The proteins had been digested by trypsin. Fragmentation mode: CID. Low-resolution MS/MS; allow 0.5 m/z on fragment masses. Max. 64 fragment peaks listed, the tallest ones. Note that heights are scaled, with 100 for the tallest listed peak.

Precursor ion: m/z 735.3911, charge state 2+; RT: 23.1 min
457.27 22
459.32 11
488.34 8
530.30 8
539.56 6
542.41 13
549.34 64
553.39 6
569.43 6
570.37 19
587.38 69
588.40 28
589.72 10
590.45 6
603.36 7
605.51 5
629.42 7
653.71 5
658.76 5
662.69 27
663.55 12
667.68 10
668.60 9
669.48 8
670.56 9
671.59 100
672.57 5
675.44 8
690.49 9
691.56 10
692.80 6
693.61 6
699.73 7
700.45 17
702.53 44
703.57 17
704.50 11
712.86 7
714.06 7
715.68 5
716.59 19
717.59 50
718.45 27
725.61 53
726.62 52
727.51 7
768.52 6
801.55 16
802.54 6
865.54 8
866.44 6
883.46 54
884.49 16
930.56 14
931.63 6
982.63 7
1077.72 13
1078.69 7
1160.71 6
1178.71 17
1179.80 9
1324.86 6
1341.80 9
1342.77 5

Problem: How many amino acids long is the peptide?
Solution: The peptide has 12 residues.

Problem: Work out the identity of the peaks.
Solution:
- y4, 488.34
- y9^2, 539.56
- y5-H2O, 569.43
- y5-NH3, 570.37
- y5, 587.38
- y5 iso1, 588.40
- y11^2, 671.59
- y6, 702.53
- y6 iso1, 703.57
- b6, 768.52
- y7, 801.55
- y7 iso1, 802.54
- b7-H2O, 865.54
- b7, 883.46
- b7 iso1, 884.49
- y8, 930.56
- y8 iso1, 931.63
- b8, 982.63
- y9, 1077.72
- y9 iso1, 1078.69
- y10-H2O, 1160.71
- y10, 1178.71
- y10 iso1, 1179.80
- y11, 1341.80
- y11 iso1, 1342.77

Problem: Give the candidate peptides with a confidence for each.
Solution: KYTFEVDVRANK [high, 99%]